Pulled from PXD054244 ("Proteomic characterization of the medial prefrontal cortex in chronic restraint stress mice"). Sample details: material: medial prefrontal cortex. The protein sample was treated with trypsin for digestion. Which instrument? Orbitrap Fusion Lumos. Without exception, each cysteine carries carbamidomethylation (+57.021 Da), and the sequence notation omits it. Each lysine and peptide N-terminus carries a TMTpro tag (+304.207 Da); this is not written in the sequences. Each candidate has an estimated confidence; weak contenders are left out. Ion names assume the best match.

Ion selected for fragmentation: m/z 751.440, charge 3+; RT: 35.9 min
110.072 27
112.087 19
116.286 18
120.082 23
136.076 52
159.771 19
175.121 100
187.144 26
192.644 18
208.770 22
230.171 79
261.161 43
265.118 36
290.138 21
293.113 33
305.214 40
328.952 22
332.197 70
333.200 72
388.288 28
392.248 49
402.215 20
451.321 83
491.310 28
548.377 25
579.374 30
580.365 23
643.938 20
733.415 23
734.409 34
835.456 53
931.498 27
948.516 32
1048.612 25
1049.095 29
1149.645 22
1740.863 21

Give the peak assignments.
immonium Y at 136.08; tag ion at 305.21; b1 at 392.25; y1 at 451.32; b2 at 491.31; y2 at 580.37; b6 at 835.46; b7 at 948.52

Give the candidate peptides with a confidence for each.
SVSAADLEKYEK - confident

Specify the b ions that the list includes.
b1, b2, b6 and b7.

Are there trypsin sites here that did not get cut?
The sequence shows 1: after K9.